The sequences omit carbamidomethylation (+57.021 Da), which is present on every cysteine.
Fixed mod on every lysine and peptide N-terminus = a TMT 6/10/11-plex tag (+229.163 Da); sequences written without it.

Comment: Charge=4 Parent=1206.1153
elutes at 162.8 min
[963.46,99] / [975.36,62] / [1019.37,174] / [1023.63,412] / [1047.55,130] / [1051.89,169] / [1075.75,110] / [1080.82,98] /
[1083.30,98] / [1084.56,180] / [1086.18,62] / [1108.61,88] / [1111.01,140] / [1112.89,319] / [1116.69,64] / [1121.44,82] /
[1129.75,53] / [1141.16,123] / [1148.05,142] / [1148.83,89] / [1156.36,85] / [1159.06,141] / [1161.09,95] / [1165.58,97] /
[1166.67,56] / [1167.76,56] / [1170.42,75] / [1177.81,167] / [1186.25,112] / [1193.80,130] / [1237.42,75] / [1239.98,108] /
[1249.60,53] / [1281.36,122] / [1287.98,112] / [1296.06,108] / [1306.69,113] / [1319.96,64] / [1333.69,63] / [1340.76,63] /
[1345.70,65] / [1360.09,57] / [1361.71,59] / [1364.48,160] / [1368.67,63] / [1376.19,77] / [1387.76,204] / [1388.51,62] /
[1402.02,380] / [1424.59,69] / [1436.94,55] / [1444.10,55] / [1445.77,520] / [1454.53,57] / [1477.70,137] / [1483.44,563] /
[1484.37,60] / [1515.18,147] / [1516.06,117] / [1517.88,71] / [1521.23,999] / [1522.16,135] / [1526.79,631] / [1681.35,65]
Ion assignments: none
Best hit: not identified

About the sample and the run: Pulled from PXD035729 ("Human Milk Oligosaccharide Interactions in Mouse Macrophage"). Organism: Mus musculus. The digest was prepared with trypsin. Fragmentation type: CID. MS2 resolution: low (0.5 m/z tolerance).